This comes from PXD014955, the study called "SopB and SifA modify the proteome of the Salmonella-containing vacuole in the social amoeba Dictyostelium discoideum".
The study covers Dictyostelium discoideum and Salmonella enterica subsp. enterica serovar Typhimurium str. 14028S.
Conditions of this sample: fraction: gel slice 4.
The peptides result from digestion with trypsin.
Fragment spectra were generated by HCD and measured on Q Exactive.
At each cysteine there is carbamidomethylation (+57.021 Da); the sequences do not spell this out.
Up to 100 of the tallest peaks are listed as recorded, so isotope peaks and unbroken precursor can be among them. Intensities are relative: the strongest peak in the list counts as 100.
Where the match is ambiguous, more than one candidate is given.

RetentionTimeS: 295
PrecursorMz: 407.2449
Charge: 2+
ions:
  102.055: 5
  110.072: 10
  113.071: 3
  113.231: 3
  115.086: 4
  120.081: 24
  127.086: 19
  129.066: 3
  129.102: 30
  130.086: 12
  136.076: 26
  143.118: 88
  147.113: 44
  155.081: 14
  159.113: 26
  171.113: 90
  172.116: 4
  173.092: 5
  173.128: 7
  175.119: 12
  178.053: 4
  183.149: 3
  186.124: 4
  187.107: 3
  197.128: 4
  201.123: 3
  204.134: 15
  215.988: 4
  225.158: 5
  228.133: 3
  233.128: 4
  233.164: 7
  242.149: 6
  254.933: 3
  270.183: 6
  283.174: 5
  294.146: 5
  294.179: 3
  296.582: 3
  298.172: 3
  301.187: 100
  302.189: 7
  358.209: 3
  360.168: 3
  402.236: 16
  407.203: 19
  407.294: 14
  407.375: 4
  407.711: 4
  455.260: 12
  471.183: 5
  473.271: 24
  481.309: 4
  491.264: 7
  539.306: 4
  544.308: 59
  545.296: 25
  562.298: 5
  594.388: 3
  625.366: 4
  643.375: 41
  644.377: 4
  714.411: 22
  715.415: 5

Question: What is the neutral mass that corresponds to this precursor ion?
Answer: The m/z less the proton mass (1.00728), all multiplied by 2, is 812.475 Da.

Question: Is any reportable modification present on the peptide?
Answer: Modifications to report: none.

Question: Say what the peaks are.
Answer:
- y(1)+ +K, 147.113
- y(2)+ +G, 204.134
- y(3)+ +P, 301.187
- y(4)+ +T, 402.236
- y(5)+ +A, 473.271
- y(6)+ +A, 544.308
- y(7)+ +V, 643.375
- y(8)+ +A, 714.411
- b(2)+ +VA, 171.113
- b(3)+ +V, 270.183
- y(1)-H2O+, 129.102
- y(1)-NH3+, 130.086
- y(2)-H2O+, 186.124
- y(2)-NH3+, 187.107
- y(3)-H2O+, 283.174
- y(5)-H2O+, 455.260
- y(5)-H2O++, 228.133
- y(7)-H2O+, 625.366
- a(2)+, 143.118
- int(PG-CO), 127.086
- int(PG), 155.081
- int(AT), 173.092
- int(AVA), 242.149
- b(2)+ M+1, 172.116
- y(3)+ M+1, 302.189
- y(7)+ M+1, 644.377
- y(8)+ M+1, 715.415

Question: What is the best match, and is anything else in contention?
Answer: VAVAATPGK - very strong, 99%

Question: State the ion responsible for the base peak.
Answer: m/z 301.187 is y(3)+: the last 3 residues (PGK), charge 1+.

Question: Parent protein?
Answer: Unclassified GTPase (DDB_G0294292, Q54AQ0, Dictyostelium discoideum), residues 356 to 364.